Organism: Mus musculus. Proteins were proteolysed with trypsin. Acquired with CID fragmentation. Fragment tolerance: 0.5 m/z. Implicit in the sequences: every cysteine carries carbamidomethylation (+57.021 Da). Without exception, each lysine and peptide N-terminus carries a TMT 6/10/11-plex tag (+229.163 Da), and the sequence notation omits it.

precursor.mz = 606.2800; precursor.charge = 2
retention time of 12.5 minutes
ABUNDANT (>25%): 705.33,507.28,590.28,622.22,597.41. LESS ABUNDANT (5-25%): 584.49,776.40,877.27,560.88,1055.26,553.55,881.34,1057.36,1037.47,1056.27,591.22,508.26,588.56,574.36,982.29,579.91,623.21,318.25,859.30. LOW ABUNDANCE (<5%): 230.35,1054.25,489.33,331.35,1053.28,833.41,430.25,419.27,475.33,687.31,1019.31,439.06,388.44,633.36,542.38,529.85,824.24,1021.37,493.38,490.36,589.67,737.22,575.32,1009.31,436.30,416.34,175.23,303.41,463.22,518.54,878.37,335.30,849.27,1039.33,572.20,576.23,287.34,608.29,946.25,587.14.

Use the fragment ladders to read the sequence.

The precursor ion (m/z 606.2800, charge 2+) has a neutral mass of 1210.545 Da.

Stepping through the y ions from the C-terminus, beginning from water plus a proton (19.018):
y 507.28: +488.26 = a gap that could be K(+229.16) + M
y 622.22: +114.94 = D
y 881.34: +259.12 = a gap that could be C(+57.02) + V, or M + Q
From the last y ion up to MH+: 330.21 = T with the terminal +229.16

The b series is read from the N-terminus and starts from a proton (1.007):
b1 331.35: +330.34 = T with the terminal +229.16
b3 475.33: +143.98 = a gap that could be G + S
b4 590.28: +114.95 = D
b5 705.33: +115.05 = D
b6 776.40: +71.07 = A
b7 877.27: +100.87 = T
b8 1037.47: +160.20 = C(+57.02)
Going from the last b ion to the whole peptide (MH+ minus water): 156.07 = R

Partial sequence: T<143.98>DDATCR.

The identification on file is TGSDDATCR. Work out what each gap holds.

143.98 Da is GS, whose residues add up to 144.053.
Whole peptide: calculated 1210.545 Da, measured 1210.545.

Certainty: high
Peaks accounted for:
y4	507.28
y5	622.22
y8	881.34
b1	331.35
b3	475.33
b4	590.28
b5	705.33
b6	776.40
b7	877.27
b8	1037.47
y2-NH3	318.25
y3-NH3	419.27
y4-H2O	489.33
b5-H2O	687.31
b7-H2O	859.30
precursor-H2O++	597.41
y4 isotope	508.26
b4 isotope	591.22
y5 isotope	623.21
b7 isotope	878.37